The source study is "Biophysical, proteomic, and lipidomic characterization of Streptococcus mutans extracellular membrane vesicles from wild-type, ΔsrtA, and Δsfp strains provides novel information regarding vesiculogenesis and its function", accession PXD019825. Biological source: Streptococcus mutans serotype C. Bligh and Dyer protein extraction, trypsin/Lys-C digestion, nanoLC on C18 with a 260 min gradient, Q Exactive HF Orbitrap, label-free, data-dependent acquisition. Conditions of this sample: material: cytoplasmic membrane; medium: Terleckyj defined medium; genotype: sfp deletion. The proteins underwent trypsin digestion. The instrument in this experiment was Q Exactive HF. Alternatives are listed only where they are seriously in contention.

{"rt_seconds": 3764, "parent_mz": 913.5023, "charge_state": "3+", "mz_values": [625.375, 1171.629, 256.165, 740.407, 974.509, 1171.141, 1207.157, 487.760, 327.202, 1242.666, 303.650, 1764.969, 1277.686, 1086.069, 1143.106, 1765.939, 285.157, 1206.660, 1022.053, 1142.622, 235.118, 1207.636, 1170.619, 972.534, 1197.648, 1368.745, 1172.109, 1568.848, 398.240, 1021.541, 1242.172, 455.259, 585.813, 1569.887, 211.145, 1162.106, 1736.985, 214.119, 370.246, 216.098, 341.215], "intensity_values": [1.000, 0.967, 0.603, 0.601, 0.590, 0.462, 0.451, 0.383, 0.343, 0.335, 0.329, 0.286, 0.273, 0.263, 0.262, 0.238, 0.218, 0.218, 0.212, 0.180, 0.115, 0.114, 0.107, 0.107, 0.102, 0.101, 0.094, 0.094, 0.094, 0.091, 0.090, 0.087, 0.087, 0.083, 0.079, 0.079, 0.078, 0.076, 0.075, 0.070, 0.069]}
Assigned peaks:
y3 +PPK: 341.215
y6 +GAR: 625.375
y7 +N[+0.9840]: 740.407
y9 +PH: 974.509
y9(2+): 487.760
y11 +PV: 1170.619
y11(2+): 585.813
y19(2+): 1021.541
y21(2+) +LE: 1142.622
y22(2+) +G: 1171.141
y23(2+) +A: 1206.660
y24(2+) +A: 1242.172
y25(2+) +A: 1277.686
b3 +ALA: 256.165
b4 +A: 327.202
b5 +A: 398.240
b6 +G: 455.259
b14: 1368.745
b16 +VT: 1568.848
b18 +PV: 1764.969
b22(2+): 1086.069
y16-H2O: 1736.985
y22-H2O(2+): 1162.106
y23-H2O(2+): 1197.648
a5: 370.246
int(AAA): 214.119
int(PH): 235.118
y23(2+) M+1: 1207.157
Interpretation: ALAAAGLEVTSIRDVTPVPHN[+0.9840]GARPPK
Conf.: 98%
Modified residues: deamidation on N21
Monoisotopic mass: 2737.4875 Da
Explained intensity: 69%
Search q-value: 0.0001
From protein: Small ribosomal subunit protein uS11 (rpsK, P59378)
Position in protein: 97-123
Neutral mass: 2737.485 Da
Residues the ladder does not order: A1-L2, L7-E8, V9-D14, V15-T16, P17-V18, P19-H20, A23-R24, P25-K27